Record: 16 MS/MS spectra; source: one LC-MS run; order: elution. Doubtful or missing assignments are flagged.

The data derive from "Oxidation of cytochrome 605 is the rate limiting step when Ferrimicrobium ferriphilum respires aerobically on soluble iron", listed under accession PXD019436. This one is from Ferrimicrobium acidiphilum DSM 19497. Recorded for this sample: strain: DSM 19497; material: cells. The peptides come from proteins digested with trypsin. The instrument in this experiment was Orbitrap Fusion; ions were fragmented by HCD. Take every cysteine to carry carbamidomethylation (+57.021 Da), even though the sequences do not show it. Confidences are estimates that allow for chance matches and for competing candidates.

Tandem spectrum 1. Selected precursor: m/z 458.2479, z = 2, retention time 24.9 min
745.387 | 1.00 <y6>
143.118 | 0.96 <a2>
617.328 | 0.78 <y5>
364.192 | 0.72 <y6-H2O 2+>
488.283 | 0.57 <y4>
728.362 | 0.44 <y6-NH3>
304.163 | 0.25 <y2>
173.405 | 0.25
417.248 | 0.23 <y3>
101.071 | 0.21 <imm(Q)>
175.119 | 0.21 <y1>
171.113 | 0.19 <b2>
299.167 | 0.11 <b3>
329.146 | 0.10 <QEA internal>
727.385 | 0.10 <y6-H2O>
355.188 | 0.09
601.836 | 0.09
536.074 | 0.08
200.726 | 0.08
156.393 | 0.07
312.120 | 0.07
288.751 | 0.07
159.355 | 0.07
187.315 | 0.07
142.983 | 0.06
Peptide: GIQEALER
Certainty: 99%

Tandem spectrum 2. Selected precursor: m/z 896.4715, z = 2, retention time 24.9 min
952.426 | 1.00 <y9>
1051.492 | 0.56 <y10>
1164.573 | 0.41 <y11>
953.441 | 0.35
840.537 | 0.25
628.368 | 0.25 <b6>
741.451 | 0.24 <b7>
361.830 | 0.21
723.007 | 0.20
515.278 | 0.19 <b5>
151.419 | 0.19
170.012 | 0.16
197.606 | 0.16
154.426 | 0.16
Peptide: GSLKEILVGPAHENDGR
Certainty: 90%

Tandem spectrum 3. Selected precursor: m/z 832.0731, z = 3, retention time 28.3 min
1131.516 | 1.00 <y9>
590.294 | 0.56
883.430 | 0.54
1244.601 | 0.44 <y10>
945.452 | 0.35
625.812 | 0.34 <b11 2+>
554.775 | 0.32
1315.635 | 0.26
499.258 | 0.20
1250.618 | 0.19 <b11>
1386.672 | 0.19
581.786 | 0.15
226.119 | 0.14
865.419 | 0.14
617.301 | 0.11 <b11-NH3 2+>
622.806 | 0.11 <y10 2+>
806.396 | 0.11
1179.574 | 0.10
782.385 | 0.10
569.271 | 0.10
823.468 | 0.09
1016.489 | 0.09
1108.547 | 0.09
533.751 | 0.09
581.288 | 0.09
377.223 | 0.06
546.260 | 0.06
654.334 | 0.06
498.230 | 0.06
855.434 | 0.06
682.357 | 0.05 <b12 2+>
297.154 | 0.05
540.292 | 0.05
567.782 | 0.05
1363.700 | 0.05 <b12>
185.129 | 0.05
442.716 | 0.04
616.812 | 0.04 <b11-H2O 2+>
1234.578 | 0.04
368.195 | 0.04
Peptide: RGYTTEQVLSDLEQREPESEK
Certainty: 60%
Also possible: something unlisted (prob. 40%)

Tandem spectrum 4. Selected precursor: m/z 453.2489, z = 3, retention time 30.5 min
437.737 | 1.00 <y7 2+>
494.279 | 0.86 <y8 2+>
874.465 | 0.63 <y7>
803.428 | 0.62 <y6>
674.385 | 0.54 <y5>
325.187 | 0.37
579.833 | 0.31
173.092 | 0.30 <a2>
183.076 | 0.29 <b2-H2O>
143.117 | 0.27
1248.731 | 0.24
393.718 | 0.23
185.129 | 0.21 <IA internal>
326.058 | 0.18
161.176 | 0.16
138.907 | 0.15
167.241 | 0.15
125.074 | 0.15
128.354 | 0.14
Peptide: EAGLIAEEIEKR
Certainty: 90%

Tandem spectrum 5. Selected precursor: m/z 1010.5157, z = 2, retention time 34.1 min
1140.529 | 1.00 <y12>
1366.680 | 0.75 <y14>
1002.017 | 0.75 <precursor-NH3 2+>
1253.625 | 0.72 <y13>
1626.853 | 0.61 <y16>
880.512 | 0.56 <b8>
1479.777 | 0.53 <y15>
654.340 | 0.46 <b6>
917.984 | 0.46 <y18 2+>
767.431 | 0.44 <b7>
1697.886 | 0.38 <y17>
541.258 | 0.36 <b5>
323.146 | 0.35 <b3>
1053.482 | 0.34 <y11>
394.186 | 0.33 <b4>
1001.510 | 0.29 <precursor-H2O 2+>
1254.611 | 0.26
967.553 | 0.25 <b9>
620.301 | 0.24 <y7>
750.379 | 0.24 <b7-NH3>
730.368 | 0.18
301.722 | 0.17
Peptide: NAHAFLLLSYGNVSGTGGNK
Certainty: 90%

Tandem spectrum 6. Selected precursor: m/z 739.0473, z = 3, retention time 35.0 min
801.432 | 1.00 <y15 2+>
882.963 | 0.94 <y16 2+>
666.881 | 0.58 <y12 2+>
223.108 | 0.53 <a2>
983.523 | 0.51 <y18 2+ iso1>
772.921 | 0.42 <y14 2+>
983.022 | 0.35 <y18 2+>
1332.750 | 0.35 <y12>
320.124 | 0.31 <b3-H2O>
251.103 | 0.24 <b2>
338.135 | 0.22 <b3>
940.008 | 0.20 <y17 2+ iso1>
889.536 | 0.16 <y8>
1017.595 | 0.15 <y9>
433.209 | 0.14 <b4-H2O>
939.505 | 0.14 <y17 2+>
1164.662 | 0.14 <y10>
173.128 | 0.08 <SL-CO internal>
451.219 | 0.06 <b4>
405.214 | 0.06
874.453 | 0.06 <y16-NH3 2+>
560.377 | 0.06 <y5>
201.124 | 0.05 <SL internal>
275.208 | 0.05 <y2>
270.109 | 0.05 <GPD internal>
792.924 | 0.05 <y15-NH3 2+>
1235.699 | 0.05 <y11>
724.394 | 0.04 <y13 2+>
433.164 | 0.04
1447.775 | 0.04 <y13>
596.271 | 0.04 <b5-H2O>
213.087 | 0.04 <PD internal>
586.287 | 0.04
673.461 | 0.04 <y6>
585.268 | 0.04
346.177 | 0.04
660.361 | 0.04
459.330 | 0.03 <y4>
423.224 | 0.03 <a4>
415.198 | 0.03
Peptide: SYSLYGPDPAFQSEITALKK
Certainty: 99%

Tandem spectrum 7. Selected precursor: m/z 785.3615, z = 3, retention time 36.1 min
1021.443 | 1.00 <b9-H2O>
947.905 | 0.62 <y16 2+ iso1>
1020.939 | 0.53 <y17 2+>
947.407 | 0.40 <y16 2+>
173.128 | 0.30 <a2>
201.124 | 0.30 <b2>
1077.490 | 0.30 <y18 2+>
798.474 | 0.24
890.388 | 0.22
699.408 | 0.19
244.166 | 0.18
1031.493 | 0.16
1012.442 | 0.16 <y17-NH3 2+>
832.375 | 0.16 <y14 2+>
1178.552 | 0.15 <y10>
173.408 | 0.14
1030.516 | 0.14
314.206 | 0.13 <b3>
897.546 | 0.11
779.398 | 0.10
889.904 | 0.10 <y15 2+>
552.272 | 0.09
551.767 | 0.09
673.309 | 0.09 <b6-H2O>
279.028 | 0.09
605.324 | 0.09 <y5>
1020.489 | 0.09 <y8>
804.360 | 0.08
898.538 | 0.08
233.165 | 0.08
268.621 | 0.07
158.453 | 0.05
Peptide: SLLFDDGYQHSAWNDSTELR
Certainty: 90%

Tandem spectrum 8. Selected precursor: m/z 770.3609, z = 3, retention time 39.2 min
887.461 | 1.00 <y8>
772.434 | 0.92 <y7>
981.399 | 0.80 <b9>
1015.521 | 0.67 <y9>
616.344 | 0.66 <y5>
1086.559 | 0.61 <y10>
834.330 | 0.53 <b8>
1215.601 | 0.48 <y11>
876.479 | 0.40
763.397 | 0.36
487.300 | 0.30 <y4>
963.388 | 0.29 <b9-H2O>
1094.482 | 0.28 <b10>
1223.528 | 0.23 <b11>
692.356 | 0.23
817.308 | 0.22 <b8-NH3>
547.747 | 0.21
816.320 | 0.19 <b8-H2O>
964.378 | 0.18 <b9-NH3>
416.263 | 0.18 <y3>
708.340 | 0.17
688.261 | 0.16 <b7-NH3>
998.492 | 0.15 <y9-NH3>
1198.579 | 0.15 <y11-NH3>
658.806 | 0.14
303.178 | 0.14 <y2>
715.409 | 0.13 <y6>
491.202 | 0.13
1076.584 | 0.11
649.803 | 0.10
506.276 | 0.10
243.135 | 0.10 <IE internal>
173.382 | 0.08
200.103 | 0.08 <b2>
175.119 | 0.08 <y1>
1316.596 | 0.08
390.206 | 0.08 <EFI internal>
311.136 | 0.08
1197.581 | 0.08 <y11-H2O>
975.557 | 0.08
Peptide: QAGFDDAEFIEAQDGVEALQR
Certainty: 99%
Likely interfering peptide: KTDDVAGDGTTTATVLAWTMVR [z=3] - y4 506.276, y5 692.356, y6 763.397, y7 876.479

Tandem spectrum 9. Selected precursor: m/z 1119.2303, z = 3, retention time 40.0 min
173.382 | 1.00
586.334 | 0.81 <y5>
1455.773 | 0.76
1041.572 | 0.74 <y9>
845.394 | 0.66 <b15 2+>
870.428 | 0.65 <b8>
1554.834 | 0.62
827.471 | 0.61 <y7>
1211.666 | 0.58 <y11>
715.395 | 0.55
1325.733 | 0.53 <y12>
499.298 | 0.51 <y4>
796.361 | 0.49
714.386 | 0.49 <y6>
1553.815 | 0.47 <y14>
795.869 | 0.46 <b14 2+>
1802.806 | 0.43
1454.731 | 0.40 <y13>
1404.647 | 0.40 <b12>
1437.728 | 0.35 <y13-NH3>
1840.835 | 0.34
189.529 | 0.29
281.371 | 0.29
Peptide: REAVEDAVQENYEGVIVENGLDVIQSPNLR
Certainty: 90%

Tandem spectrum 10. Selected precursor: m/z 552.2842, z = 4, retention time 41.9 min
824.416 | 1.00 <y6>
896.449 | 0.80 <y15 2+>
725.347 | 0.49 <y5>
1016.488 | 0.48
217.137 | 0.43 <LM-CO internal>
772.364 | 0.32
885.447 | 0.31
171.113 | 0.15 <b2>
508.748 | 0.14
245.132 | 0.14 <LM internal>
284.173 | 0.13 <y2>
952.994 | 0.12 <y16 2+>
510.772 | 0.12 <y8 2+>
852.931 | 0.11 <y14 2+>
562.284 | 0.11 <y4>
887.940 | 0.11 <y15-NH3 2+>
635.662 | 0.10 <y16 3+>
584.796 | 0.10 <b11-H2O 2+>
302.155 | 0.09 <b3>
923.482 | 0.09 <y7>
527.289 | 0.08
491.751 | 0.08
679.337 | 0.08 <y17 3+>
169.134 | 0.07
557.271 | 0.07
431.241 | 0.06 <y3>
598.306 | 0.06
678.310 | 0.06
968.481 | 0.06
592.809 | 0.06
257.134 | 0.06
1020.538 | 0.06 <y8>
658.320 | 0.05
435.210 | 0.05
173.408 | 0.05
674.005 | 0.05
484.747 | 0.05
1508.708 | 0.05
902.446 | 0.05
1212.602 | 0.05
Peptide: GLMISAIRDDNPVVYMFHK
Certainty: 99%

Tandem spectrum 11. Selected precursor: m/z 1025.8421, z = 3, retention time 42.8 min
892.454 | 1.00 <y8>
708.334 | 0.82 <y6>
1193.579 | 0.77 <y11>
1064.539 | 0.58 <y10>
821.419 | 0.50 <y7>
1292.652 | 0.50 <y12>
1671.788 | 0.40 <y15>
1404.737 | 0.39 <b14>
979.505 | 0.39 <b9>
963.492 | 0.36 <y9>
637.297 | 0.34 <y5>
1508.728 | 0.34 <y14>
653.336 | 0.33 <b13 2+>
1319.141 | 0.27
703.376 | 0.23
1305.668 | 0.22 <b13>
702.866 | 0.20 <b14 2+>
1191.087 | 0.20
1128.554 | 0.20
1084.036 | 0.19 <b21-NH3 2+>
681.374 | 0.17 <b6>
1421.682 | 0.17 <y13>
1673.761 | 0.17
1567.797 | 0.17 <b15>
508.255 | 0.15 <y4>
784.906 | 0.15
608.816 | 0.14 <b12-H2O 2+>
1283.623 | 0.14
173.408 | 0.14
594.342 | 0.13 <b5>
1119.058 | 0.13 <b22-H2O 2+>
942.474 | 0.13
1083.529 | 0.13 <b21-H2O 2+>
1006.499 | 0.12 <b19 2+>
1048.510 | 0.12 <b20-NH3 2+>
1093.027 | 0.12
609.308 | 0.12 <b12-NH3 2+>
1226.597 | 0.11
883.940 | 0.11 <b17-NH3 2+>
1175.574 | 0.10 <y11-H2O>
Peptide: MLIHVSPSNPTGAVYSEVETAAIAEFADR
Certainty: 99%

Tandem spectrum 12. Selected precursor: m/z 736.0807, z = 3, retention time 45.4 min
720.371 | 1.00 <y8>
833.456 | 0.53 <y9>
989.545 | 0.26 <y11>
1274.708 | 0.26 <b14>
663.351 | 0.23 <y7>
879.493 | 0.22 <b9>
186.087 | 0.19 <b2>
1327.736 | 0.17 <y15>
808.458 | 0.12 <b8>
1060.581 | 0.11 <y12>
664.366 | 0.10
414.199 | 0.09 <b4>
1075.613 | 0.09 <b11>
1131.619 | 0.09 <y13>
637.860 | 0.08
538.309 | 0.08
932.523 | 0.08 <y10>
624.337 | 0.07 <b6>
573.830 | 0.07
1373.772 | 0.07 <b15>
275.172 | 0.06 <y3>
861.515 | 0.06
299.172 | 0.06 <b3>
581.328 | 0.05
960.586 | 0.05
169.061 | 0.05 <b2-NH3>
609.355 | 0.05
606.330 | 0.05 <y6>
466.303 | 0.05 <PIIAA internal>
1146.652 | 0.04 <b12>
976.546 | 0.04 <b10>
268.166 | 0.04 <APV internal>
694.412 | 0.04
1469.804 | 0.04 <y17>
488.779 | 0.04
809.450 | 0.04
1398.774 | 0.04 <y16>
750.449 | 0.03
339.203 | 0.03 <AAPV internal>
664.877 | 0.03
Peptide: GQIDPIIAAPVAAGVLGGSMLGAK
Certainty: 99%

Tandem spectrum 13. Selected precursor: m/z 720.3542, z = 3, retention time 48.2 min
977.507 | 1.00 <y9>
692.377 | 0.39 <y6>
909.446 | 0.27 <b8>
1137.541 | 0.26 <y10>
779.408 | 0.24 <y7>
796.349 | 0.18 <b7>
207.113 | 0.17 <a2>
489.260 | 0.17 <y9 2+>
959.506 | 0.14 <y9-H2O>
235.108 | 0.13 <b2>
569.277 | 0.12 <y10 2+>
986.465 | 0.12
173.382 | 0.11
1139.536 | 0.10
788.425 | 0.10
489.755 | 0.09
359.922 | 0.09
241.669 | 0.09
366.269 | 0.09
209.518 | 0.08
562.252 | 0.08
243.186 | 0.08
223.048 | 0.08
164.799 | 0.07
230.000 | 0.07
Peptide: AYADFDLLLCPTSPTTAFR
Certainty: 90%

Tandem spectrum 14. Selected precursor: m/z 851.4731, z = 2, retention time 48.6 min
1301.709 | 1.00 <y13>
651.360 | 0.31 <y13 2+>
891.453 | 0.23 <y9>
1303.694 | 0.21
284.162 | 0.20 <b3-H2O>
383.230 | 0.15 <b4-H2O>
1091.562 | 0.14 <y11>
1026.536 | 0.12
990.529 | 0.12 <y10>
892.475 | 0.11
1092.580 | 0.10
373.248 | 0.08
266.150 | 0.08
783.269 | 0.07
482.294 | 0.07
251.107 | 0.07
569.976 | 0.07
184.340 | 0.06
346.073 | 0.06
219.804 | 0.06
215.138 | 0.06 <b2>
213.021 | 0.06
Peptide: ITSVPLTVATTGGLTDR
Certainty: 90%

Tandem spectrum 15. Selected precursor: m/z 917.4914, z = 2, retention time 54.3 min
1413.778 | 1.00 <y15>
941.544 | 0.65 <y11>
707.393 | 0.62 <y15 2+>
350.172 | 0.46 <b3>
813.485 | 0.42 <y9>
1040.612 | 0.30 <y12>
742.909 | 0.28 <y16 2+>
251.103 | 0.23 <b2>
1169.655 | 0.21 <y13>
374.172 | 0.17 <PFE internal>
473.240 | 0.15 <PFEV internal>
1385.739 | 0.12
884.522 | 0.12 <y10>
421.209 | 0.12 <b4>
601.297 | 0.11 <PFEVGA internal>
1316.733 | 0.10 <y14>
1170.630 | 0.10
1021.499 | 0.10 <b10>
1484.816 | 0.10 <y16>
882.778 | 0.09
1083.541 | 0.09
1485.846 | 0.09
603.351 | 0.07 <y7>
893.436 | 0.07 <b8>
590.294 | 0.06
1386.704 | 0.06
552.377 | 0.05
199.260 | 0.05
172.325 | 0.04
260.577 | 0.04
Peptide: SYVAPFEVGAPIASAGIGK
Certainty: 99%

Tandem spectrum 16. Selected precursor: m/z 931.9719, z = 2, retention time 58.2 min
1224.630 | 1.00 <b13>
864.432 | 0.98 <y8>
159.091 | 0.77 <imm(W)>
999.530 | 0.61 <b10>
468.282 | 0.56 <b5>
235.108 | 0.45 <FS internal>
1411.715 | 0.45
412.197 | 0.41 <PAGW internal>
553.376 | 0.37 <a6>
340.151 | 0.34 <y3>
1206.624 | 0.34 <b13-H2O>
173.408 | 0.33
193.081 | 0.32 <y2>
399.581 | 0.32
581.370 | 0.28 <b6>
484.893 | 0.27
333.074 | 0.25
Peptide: GPSLLIADMTPAGWLFSS
Certainty: 90%